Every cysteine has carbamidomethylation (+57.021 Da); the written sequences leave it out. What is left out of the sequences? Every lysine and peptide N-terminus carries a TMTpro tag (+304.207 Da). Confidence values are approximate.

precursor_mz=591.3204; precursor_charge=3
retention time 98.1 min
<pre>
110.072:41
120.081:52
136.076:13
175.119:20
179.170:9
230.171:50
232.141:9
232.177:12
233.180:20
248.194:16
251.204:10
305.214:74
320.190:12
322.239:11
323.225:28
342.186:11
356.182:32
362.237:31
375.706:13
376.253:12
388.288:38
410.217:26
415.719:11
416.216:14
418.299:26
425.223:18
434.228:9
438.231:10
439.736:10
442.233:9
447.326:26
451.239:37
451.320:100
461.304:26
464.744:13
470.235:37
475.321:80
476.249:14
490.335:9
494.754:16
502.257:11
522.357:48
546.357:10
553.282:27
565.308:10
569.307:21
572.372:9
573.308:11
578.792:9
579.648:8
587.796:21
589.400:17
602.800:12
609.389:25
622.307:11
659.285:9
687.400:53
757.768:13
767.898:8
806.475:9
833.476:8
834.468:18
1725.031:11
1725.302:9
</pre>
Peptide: unidentified
Precursor neutral mass: 1770.939 Da

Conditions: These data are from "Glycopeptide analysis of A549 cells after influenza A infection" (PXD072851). Conditions of this sample: organism: Homo sapiens; influenza A virus; strain: A549; material: cells; fraction: F14. Digestion: trypsin. These are HCD spectra.